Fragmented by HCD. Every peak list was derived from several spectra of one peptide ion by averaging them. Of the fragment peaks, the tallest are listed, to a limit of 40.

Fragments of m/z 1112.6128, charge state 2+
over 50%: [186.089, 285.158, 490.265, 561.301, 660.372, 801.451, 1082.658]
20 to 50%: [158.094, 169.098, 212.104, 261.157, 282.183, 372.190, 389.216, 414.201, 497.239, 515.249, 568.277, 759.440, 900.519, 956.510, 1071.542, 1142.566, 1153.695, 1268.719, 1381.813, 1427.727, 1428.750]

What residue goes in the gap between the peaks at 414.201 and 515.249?
Spacing 101.048 -> threonine (T), residue mass 101.048.

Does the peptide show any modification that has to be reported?
Reportable modification: yes; carbamidomethylation on the N-terminus.

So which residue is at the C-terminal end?
It is lysine (K).

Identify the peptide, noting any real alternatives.
[Carbamidomethyl]-GAVETAEKLDAPLIVVATQGGK
ID confidence: almost certain, 99%

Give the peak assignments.
158.094 is a_2 | 169.098 is int(AP) | 186.089 is b_2 | 261.157 is y_3 | 282.183 is int(APL) | 285.158 is b_3 | 372.190 is y_4-NH3 | 389.216 is y_4 | 414.201 is b_4 | 490.265 is y_5 | 497.239 is b_5-H2O | 515.249 is b_5 | 561.301 is y_6 | 568.277 is b_6-H2O | 660.372 is y_7 | 759.440 is y_8 | 956.510 is b_9 | 1071.542 is b_10 | 1082.658 is y_11 | 1142.566 is b_11 | 1153.695 is y_12 | 1268.719 is y_13 | 1381.813 is y_14